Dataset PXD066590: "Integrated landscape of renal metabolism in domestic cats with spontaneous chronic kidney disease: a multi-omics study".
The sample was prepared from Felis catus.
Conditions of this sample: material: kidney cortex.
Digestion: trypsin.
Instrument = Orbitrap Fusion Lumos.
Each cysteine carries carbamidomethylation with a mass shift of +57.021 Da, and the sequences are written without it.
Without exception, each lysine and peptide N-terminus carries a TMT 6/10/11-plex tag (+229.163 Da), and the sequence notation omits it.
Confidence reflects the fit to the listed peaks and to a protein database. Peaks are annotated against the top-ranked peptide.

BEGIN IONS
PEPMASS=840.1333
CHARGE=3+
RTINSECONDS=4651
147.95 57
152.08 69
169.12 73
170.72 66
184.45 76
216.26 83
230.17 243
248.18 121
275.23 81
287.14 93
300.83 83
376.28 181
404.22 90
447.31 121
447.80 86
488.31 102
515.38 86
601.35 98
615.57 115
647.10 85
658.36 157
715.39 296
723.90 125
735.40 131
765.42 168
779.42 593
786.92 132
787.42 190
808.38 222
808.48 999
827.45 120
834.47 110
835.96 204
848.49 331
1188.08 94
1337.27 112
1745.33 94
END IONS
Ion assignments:
230.17,cleaved tag
376.28,y1
447.31,y2
601.35,b6(2+)
658.36,b7(2+)
715.39,b8(2+)
735.40,y4
779.42,b9(2+)
827.45,b10-NH3(2+)
834.47,precursor-NH3(3+)
835.96,b10(2+)
848.49,y5
Leading candidate: DEKEQLNNQILCQAK
Chance of being right: 0.99
Not ruled out: n/a
Modified residues: only the fixed ones
Formula: C99[13C]12H187N26[15N]3O34S
Mass error: -1.9 ppm
Matched intensity: 42%